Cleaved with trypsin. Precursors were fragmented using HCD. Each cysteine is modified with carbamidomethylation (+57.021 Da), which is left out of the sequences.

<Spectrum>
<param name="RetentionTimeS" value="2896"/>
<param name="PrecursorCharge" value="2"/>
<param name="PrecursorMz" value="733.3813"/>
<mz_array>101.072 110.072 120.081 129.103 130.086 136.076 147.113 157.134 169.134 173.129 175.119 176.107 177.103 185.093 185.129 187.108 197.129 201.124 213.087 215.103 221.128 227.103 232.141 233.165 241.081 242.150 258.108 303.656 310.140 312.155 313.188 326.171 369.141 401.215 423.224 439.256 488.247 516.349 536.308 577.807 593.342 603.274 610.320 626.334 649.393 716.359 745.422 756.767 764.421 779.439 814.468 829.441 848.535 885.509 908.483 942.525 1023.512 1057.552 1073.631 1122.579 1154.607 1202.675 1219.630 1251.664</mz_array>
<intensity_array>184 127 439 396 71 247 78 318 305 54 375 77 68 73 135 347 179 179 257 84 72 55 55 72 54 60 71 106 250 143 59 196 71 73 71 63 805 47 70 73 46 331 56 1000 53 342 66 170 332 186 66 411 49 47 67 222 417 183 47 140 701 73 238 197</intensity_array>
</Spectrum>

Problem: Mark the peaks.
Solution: 169.134 -> internal VP-CO, 175.119 -> y1, 185.093 -> internal SP, 187.108 -> a2, 197.129 -> internal VP, 213.087 -> internal PD, 215.103 -> b2, 227.103 -> internal PE, 310.140 -> internal PPD, 312.155 -> b3, 326.171 -> internal PDI, 401.215 -> y3, 423.224 -> internal PPDI, 439.256 -> internal PDIL, 488.247 -> y4, 536.308 -> internal PPDIL, 577.807 -> y10++, 603.274 -> y5, 626.334 -> y11++, 649.393 -> internal PPDILL, 716.359 -> y6, 829.441 -> y7, 942.525 -> y8, 1057.552 -> y9, 1154.607 -> y10, 1251.664 -> y11

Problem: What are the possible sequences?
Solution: DVPPDILLDSPER
Match probability: 0.99
Lower-ranked matches: n/a

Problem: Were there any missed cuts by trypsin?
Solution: Zero missed sites.

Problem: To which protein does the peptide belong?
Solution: Nipped-B-like protein (NIPBL, Q6KC79, Homo sapiens), residues 309 to 321.

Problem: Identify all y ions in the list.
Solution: y1, y3, y4, y5, y6, y7, y8, y9, y10 and y11.

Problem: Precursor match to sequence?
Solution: By calculation the m/z is 733.3803, which means an error of +1.4 ppm.